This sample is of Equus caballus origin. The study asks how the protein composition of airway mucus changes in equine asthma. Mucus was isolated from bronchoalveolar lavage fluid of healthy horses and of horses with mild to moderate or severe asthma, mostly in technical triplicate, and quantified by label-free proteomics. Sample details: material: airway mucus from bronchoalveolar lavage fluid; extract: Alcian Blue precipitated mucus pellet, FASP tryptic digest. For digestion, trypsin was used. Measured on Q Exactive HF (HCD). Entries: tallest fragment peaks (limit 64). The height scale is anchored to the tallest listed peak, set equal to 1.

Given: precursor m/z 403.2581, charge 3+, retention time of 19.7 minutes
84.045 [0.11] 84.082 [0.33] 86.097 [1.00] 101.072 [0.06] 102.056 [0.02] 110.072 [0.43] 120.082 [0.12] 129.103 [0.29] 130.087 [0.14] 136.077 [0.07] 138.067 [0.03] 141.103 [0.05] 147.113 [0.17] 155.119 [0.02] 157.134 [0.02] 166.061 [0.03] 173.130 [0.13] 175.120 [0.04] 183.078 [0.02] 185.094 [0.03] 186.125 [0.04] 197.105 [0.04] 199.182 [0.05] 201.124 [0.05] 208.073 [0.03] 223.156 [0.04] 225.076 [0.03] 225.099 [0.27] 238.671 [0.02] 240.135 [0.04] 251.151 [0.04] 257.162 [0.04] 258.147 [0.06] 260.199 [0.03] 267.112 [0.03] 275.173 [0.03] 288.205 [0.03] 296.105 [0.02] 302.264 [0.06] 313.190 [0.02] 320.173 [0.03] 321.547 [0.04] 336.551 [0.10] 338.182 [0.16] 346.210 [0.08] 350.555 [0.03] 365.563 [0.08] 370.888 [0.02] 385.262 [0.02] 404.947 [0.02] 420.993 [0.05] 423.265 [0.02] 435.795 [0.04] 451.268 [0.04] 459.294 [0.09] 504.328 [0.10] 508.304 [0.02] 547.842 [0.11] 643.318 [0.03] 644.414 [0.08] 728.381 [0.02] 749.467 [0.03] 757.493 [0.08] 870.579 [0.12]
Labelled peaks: {"147.113": "y1", "275.173": "y2", "346.210": "y3", "459.294": "y4", "644.414": "y5", "757.493": "y6", "870.579": "y7", "435.795": "y7²⁺", "504.328": "y8²⁺", "336.551": "y8³⁺", "547.842": "y9²⁺", "365.563": "y9³⁺", "201.124": "b2", "338.182": "b3", "451.268": "b4", "749.467": "b6", "129.103": "y1-H2O", "130.087": "y1-NH3", "257.162": "y2-H2O", "258.147": "y2-NH3", "320.173": "b3-H2O", "423.265": "b7-NH3²⁺", "173.130": "a2", "197.105": "internal-SH-CO", "223.156": "internal-HL-CO", "225.099": "internal-SH", "251.151": "internal-HL", "313.190": "internal-LAQ", "84.045": "Imm-Q-NH3", "84.082": "Imm-K-NH3", "86.097": "Imm-L/I", "101.072": "Imm-Q", "110.072": "Imm-H"}
Peptide call: LSHLIK(cam)LAQK
Probability: 90%
Mods: carbamidomethylation on K6
Theoretical neutral mass: 1206.7448 Da
Precursor mass error: +6.3 ppm
Explained intensity: 80%
Bond coverage: 9 of 9
Source protein: Vitamin D-binding protein (GC, F6T0P6)
Position in protein: 247-256
Taxon: Equus caballus
Observed mass: 1206.752 Da